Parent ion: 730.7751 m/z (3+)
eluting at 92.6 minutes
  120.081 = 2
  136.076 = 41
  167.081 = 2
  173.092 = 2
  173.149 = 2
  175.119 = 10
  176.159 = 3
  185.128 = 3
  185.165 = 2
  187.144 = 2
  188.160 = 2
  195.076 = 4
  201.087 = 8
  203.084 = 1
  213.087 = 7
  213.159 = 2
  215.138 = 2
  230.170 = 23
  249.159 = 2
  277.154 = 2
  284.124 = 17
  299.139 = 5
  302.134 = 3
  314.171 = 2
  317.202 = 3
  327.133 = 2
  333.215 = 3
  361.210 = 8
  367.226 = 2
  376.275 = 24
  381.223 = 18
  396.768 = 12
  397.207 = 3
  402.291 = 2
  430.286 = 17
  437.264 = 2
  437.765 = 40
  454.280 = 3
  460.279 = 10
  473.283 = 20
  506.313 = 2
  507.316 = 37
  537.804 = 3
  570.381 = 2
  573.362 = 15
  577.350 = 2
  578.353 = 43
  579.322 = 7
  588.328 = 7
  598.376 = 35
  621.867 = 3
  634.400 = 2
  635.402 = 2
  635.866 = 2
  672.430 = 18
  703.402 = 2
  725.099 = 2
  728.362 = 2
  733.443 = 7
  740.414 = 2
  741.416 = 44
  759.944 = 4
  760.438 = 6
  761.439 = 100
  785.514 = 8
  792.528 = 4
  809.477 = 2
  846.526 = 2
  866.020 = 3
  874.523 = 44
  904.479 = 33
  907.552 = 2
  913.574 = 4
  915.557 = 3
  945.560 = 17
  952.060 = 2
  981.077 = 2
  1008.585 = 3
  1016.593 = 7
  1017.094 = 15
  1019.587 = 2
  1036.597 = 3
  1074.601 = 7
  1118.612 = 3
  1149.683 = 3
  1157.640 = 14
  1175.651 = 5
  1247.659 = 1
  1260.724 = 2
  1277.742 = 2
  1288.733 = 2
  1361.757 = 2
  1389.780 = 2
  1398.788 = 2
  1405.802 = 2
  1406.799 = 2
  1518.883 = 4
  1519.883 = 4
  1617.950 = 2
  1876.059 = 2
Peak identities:
y1 175.119
y4 792.528
y4^2+ 396.768
y5 907.552
y5^2+ 454.280
y6 1036.597
y7 1149.683
y8 1277.742
y9 1405.802
y9^2+ 703.402
y10 1518.883
y10^2+ 759.944
y11 1617.950
y11^2+ 809.477
y12^2+ 866.020
y13^2+ 915.557
b1 361.210
b2 460.279
b3 573.362
b4 672.430
b5 785.514
b6 913.574
b10 1398.788
b12^2+ 952.060
y8-NH3 1260.724
a1 333.215
precursor-NH3^3+ 725.099
imm(F) 120.081
whole tag 230.170
y9 iso1 1406.799
y10 iso1 1519.883
Proposed sequence: [TMT6plex]-MVLVLQQLEDK[TMT6plex]FLR 0.99
Molecular formula: C95[13C]8H174N22[15N]2O25S
Calculated monoisotopic mass: 2189.3012 Da
Error: +1.0 ppm
Share of listed intensity explained: 19%
Cleavages seen: 12 of 13
Protein: Glutathione S-transferase theta-2 (Gstt2, Q61133)
Position in protein: 139-152
Protein's organism: Mus musculus
Neutral mass: 2189.303 Da
Stretches of unproven order: K11-F12
Further peaks fit a co-eluting peptide: [TMT6plex]-SIPAYLAETLYYAMK[TMT6plex] (3+, m/z 731.41): y1 376.275, b2 430.286, y2 507.316, y3 578.353, b4 598.376, y4 741.416, b5 761.439, b6 874.523, y5 904.479, b7 945.560, b8 1074.601, y7 1118.612, b9 1175.651, y8 1247.659, b10 1288.733

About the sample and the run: Species: Mus musculus. Digest: trypsin. MS2 spectra: HCD, acquired on Orbitrap Exploris 240.